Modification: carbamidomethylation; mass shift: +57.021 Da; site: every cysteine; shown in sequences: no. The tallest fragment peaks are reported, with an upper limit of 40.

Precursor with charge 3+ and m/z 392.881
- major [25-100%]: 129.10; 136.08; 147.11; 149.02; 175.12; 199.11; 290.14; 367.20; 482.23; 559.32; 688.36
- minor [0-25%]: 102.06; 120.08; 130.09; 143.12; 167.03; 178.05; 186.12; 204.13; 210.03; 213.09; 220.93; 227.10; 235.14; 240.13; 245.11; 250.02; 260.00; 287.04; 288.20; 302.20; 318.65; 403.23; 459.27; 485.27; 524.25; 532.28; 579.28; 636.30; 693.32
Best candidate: IKELGGPDYGK - 0.99
PTMs: none
Elemental formula: C53H85N13O17
Calculated mass: 1175.6186 Da
Bond coverage: 8 of 10
Protein: Pre-mRNA-splicing factor ISY1 homolog (ISY1, Q9ULR0)
Location: 91-101
Observed mass: 1175.621 Da
Assignments: imm E (102.06), y1-H2O (129.10), y1-NH3 (130.09), imm Y (136.08), y1 (147.11), y2-H2O (186.12), y2 (204.13), y5^2+ (290.14), y6^2+ (318.65), y3 (367.20), y4 (482.23), y10^2+ (532.28), y5 (579.28), y6 (636.30), y7 (693.32)

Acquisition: The specimen is from Homo sapiens. Experimental condition: strain: NB4; material: cells; extract: neutravidin pulldown of biotinylated proteins; method: BioID, label-free DDA, Q Exactive HF-X. Enzymatic digestion was performed using trypsin. Fragmentation: HCD.